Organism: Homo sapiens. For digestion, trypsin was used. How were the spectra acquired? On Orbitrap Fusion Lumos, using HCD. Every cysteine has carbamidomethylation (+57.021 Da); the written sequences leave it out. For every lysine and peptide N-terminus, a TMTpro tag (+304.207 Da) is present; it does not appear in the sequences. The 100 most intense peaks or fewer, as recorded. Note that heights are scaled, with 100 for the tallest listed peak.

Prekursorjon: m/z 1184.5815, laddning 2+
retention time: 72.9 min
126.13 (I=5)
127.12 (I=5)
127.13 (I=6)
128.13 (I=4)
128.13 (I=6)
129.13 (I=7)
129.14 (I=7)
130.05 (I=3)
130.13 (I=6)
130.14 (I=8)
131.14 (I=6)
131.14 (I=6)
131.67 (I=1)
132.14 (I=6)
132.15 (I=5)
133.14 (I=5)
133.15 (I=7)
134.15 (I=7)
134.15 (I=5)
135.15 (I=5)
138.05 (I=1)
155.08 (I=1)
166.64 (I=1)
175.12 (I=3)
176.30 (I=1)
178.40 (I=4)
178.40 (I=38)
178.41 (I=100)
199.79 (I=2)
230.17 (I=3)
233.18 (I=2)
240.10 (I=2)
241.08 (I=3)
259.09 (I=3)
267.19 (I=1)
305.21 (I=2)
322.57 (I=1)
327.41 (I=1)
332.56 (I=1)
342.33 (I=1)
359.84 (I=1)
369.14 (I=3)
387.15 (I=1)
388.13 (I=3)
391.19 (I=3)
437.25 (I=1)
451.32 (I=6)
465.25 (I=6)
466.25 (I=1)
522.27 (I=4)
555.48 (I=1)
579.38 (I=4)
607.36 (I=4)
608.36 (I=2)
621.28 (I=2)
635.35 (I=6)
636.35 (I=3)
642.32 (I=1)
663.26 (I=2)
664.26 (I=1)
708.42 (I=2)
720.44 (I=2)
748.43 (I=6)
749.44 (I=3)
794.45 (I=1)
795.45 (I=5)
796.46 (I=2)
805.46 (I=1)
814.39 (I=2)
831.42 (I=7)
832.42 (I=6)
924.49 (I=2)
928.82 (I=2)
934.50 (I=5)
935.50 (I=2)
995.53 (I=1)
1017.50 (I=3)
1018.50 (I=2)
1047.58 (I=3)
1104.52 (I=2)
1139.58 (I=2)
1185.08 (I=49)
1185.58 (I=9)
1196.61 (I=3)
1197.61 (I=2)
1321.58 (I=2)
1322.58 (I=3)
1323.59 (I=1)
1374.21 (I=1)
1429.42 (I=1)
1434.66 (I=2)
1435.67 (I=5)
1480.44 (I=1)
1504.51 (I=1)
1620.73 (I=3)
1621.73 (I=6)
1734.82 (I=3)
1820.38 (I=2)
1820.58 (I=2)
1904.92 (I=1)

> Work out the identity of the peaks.
reporter (126.13); reporter (127.12); reporter (127.13); reporter (128.13); reporter (128.13); reporter (129.13); reporter (129.14); reporter (130.13); reporter (130.14); reporter (131.14); reporter (131.14); reporter (132.14); reporter (132.15); reporter (133.14); reporter (133.15); reporter (134.15); reporter (134.15); reporter (135.15); y1+ (175.12); tag ion (305.21); y3+ (391.19); a1+ (437.25); b1+ (465.25); b1+ isotope (466.25); b2+ (522.27); a3+ (607.36); a3+ isotope (608.36); y5+ (621.28); b3+ (635.35); b3+ isotope (636.35); a4+ (720.44); b4+ (748.43); b4+ isotope (749.44); b5+ (805.46); y7-NH3+ (814.39); y7+ (831.42); y7+ isotope (832.42); b6+ (934.50); b6+ isotope (935.50); y8+ (1017.50); y8+ isotope (1018.50); b7+ (1047.58); y9+ (1104.52); y11+ (1321.58); y11+ isotope (1322.58); y11+ 2nd isotope (1323.59); y12+ (1434.66); y14+ (1620.73)

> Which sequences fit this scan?
CGIIGEIGCSWPLTESER (firm, 99%)

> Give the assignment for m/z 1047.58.
The signal at m/z 1047.58 is annotated b7+: the first 7 residues (CGIIGEI), charge 1+.

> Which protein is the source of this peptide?
N-acetyltaurine hydrolase (PTER, Q96BW5), residues 164 to 181.